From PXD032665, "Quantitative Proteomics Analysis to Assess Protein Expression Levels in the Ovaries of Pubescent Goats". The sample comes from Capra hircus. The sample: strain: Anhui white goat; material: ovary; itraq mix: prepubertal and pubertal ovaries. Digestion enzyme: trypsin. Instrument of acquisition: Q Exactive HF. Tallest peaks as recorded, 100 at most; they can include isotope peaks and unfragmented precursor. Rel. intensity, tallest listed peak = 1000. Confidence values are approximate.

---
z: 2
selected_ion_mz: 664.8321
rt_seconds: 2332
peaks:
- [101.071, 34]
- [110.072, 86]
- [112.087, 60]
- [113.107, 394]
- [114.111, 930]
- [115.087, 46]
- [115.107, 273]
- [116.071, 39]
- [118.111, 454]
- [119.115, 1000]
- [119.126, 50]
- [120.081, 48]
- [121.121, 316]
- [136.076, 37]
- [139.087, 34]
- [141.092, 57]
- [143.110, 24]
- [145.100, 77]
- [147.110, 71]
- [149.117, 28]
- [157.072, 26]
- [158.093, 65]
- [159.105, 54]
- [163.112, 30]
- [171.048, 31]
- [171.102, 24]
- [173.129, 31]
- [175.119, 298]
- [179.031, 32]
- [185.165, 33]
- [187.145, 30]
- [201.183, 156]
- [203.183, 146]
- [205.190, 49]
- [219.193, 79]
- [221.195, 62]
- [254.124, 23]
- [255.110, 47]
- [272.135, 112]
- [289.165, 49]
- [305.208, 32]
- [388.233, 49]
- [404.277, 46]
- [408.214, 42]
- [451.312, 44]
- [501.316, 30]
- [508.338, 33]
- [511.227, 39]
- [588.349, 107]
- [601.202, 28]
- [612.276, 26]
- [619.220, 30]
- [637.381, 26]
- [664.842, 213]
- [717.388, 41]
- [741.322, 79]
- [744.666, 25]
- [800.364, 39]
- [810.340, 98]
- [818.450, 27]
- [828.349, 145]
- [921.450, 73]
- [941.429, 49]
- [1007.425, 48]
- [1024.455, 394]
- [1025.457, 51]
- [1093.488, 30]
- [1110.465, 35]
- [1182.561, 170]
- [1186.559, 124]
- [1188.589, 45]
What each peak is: {"119.115": "tag reporter", "114.111": "tag reporter", "118.111": "tag reporter", "113.107": "tag reporter", "121.121": "tag reporter", "175.119": "y1", "115.107": "tag reporter", "828.349": "b5", "272.135": "y2-17", "588.349": "y5", "810.340": "b5-18", "741.322": "b4", "921.450": "y8", "158.093": "y1-17", "112.087": "imm. R-17", "941.429": "b6", "388.233": "y3", "289.165": "y2", "408.214": "b1", "717.388": "y6", "511.227": "b2", "800.364": "a5", "501.316": "y4", "818.450": "y7", "612.276": "b3"}
Call: [+304.2054]-CCTESLVNR - confident, 99%
Modifications: an iTRAQ 8-plex tag on the N-terminus; Chemical formula: C46[13C]7H93N16[15N]O18S2; Calculated mass: 1327.6531 Da; Mass error: -2.6 ppm; Explained intensity: 63%; Measured neutral mass: 1327.650 Da; Order taken from the database: none